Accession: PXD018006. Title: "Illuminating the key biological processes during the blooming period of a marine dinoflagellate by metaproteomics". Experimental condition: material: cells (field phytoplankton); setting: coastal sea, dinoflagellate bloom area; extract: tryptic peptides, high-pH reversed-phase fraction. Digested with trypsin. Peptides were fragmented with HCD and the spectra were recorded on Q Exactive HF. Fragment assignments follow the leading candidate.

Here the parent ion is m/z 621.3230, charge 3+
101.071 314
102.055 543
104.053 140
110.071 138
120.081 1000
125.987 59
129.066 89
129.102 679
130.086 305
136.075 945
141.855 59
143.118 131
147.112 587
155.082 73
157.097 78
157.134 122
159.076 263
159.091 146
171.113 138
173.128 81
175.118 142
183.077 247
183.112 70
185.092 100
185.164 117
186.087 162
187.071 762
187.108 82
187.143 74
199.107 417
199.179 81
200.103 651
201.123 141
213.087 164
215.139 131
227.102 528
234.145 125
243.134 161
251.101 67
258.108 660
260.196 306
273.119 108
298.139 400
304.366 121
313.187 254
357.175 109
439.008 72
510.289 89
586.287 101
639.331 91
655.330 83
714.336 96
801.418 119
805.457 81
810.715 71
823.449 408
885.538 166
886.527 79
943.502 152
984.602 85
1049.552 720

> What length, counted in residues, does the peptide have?
The peptide is 17 residues long.

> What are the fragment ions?
136.08 -> imm Y, 1049.55 -> y9, 129.10 -> y1-H2O, 200.10 -> b2, 147.11 -> y1, 102.06 -> imm E, 823.45 -> y7, 298.14 -> PEA internal, 101.07 -> imm Q, 260.20 -> y2, 130.09 -> y1-NH3, 313.19 -> b3, 183.08 -> b2-NH3, 273.12 -> SGQ internal, 586.29 -> b6, 714.34 -> b7, 639.33 -> y5, 510.29 -> y4, 805.46 -> y7-H2O

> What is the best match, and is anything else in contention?
AQLESGQVPEAIESYLK (very high)

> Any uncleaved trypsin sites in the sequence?
None.

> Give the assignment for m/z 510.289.
The ion at m/z 510.289 is y4, corresponding to the last 4 residues (SYLK), charge 1+.